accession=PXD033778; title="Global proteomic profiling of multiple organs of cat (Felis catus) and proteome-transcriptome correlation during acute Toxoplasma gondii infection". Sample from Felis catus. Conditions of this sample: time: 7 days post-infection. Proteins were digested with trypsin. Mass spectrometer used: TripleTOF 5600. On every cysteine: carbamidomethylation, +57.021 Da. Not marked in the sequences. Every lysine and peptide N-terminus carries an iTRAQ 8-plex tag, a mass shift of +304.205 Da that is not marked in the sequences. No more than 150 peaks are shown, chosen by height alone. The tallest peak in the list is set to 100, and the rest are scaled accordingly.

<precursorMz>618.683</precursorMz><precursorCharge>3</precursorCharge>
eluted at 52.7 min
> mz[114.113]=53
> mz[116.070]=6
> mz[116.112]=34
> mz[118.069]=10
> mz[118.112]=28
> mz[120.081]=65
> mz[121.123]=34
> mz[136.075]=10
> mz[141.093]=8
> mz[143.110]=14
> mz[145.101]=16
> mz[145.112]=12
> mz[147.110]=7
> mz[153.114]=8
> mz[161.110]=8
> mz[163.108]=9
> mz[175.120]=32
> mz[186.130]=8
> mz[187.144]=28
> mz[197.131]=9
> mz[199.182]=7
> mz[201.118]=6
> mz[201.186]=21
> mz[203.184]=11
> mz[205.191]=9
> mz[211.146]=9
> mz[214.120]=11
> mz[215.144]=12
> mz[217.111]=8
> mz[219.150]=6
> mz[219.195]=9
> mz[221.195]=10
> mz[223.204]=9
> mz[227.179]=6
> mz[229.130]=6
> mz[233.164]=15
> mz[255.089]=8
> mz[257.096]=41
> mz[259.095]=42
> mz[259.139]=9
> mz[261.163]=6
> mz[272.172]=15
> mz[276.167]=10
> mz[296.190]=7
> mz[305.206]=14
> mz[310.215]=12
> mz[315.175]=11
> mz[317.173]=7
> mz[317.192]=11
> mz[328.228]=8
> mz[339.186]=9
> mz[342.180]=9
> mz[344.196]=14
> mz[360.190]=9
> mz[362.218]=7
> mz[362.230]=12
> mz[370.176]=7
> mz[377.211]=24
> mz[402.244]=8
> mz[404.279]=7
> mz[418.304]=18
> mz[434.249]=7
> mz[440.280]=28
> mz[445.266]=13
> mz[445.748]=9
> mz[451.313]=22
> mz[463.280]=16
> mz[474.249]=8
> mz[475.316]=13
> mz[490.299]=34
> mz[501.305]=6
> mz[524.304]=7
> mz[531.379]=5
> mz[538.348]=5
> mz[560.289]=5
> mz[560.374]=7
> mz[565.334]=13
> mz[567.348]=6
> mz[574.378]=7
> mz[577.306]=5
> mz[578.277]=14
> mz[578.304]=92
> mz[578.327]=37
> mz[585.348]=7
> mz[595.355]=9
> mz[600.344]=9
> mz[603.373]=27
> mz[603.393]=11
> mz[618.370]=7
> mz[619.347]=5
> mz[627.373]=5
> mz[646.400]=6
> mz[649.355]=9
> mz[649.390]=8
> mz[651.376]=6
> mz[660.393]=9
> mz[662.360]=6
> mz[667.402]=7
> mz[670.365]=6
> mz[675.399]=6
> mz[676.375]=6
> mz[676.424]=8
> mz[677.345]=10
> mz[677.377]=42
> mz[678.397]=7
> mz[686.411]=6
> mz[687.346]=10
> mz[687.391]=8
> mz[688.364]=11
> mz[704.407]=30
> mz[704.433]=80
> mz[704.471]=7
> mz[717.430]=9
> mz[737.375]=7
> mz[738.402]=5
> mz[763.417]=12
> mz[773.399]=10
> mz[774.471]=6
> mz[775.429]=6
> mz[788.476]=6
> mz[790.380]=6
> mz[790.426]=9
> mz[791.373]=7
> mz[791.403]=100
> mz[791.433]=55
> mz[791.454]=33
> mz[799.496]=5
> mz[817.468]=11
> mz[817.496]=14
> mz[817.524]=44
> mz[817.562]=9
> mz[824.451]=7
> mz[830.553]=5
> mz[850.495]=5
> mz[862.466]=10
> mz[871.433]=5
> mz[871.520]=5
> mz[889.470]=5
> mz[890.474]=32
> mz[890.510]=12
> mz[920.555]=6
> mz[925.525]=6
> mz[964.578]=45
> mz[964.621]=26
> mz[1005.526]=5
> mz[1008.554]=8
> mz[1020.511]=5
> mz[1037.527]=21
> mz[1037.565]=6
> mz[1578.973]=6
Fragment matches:
y1: 175.12
y2: 276.17
y3: 377.21
y4: 490.30
y5: 603.37
y6: 704.43
y7: 817.52
y8: 964.58
b1: 362.23
b2: 463.28
b3: 578.30
b4: 677.38
b5: 791.43
b6: 890.47
b7: 1037.57
y2-NH3: 259.14
y3-NH3: 360.19
y6-H2O: 686.41
y6-NH3: 687.39
y7-H2O: 799.50
y13-NH3^2: 738.40
b2-H2O: 445.27
b3-H2O: 560.29
b5-H2O: 773.40
b7-NH3: 1020.51
tag reporter: 114.11
tag reporter: 116.11
tag reporter: 118.11
tag reporter: 121.12
Possible peptides:
1) GTDVNVFITILTTR [0.90]
Mods: only the fixed ones | Calculated monoisotopic mass: 1853.0565 Da | Backbone bonds with an ion: 13 of 13 | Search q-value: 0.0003 | Observed mass: 1853.027 Da